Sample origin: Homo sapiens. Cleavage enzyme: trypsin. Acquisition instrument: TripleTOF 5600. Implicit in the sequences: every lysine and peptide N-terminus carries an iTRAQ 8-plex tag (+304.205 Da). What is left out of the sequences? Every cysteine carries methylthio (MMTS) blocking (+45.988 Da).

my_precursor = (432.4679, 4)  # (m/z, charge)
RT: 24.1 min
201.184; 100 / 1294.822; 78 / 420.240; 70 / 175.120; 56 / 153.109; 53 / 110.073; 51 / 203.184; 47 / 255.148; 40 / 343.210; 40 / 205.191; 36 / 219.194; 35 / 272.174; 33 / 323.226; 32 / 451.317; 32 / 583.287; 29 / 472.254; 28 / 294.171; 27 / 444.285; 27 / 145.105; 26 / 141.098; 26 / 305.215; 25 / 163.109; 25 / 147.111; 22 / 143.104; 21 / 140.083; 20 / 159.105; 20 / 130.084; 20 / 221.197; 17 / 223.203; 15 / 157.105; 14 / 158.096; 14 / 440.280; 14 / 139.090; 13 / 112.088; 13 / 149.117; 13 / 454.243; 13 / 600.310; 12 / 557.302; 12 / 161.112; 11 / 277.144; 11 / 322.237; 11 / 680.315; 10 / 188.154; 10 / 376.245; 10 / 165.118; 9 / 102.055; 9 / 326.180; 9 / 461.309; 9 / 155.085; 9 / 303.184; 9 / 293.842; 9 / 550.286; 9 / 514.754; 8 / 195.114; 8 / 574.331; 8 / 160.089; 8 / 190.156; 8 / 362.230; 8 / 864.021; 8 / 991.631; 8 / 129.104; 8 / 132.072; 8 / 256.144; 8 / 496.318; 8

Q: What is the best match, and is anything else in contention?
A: DHRPPCAQEAPR 99%

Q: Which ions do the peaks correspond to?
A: 102.055 imm. E, 110.073 imm. H, 112.088 imm. R-NH3, 175.120 y1, 255.148 y2-NH3, 272.174 y2, 305.215 cleaved tag, 326.180 y3-NH3, 343.210 y3, 420.240 b1, 454.243 y4-H2O, 472.254 y4, 557.302 b2, 583.287 y5-NH3, 600.310 y5

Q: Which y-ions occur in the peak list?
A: y1, y2, y3, y4 and y5.

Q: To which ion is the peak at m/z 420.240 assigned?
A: The peak at m/z 420.240 belongs to b1, i.e. the first residue (D), charge 1+.

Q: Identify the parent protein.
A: Sequestosome-1 (SQSTM1, Q13501), residues 108 to 119.

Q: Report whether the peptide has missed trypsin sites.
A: It has none.